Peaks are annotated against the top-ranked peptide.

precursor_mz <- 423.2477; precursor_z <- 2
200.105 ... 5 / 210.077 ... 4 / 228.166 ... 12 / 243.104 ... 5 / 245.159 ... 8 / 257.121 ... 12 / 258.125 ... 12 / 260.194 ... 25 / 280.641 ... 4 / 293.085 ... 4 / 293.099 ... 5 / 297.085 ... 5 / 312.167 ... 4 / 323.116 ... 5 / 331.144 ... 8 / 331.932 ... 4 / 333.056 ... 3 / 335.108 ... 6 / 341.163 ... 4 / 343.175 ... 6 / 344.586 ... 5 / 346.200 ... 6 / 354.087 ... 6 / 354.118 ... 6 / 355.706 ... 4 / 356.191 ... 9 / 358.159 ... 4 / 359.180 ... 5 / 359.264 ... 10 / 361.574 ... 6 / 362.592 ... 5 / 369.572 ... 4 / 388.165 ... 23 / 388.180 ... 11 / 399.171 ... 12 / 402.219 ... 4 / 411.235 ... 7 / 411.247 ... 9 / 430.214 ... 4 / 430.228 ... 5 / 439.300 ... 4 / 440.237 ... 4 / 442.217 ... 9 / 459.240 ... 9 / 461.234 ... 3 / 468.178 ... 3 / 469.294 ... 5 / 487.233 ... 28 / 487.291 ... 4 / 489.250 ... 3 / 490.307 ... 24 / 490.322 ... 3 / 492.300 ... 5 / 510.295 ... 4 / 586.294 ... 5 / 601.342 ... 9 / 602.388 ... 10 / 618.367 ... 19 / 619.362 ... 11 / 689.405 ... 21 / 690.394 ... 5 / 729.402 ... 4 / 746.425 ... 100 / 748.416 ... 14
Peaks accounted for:
- y2, 260.194
- y3, 359.264
- y4, 490.307
- y5, 618.367
- y6, 689.405
- y7, 746.425
- b4, 356.191
- b5, 487.233
- b6, 586.294
- y5-NH3, 601.342
- y7-NH3, 729.402
- a5, 459.240
- internal AQ, 200.105
- internal AQM, 331.144
- internal GAQM, 388.165
- internal AQMV, 430.214
Peptide call: VGAQMVKL
Estimated confidence: secure, 99%
Modified residues: none
Molecular formula: C37H68N10O10S
Calculated monoisotopic mass: 844.4841 Da
Mass error: -3.8 ppm
Intensity explained: 51%
Backbone bonds with an ion: 6 of 7
Source protein: Speckle targeted PIP5K1A-regulated poly(A) polymerase (Tut1, Q8R3F9)
Protein's organism: Mus musculus
Observed mass: 844.481 Da
Order not fixed by the main ion series: K7-L8

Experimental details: Source organism: Mus musculus. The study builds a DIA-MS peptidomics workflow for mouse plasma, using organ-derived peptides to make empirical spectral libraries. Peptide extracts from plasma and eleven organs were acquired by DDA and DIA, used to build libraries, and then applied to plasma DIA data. Sample details: material: plasma; extract: endogenous peptide extract. Undigested sample; no protease applied. Spectra were acquired on timsTOF HT.